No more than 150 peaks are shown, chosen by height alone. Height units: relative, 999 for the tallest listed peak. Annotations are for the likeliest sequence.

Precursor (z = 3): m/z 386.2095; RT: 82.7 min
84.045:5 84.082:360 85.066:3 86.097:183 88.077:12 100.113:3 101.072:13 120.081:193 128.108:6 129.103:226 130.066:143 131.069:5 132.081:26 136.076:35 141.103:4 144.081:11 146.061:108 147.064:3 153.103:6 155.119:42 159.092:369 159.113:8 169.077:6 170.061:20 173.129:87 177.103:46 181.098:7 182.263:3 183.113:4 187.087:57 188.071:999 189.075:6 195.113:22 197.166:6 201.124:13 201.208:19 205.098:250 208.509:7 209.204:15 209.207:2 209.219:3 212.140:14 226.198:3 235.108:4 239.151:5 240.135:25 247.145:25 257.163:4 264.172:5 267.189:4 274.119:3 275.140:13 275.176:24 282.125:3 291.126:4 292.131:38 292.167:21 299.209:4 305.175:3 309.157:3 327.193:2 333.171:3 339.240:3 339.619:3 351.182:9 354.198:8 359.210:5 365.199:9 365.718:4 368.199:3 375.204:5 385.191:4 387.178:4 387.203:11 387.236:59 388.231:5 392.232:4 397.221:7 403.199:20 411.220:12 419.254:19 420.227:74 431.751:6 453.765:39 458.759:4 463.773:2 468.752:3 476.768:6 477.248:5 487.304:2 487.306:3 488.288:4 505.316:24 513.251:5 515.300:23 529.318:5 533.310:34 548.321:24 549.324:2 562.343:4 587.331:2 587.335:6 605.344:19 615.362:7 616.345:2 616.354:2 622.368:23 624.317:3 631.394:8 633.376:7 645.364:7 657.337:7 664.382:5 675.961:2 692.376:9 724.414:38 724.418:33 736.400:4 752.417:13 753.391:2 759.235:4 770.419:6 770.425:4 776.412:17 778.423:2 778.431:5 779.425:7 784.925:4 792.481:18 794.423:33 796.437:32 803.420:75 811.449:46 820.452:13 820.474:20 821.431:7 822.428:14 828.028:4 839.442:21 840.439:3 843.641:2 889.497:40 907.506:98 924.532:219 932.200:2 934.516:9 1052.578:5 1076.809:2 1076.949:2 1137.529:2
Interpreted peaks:
205.098 → y(1)
292.167 → b(2)
420.227 → b(3)
548.321 → b(4)
605.344 → b(5)
752.417 → b(6)
839.442 → b(7)
476.768 → b(8)²⁺
187.087 → y(1)-H2O
387.203 → y(3)-H2O
275.140 → b(2)-NH3
403.199 → b(3)-NH3
587.331 → b(5)-H2O
368.199 → b(6)-NH3²⁺
821.431 → b(7)-H2O
411.220 → b(7)-H2O²⁺
934.516 → b(8)-H2O
264.172 → a(2)
392.232 → a(3)
724.418 → a(6)
811.449 → a(7)
274.119 → internal GFS-H2O
292.131 → internal GFS
477.248 → internal YQKG
84.045 → immonium Q-NH3
84.082 → immonium K-NH3
86.097 → immonium L/I
101.072 → immonium Q
120.081 → immonium F
136.076 → immonium Y
159.092 → immonium W
549.324 → b(4)+i
840.439 → b(7)+i
Shortlist:
- KYQKGFSLW: very strong
Mass error: -0.9 ppm; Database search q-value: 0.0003; Observed mass: 1155.607 Da

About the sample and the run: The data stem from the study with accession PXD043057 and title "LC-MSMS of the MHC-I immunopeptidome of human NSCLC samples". Organism(s): Homo sapiens. The sample: material: lung tumor tissue; clinical group: non-small cell lung carcinoma; extract: MHC class I immunoprecipitation (W6/32), eluted peptides. Keep in mind that nobody digested this sample with a protease before measuring it. Spectra from orbitrap.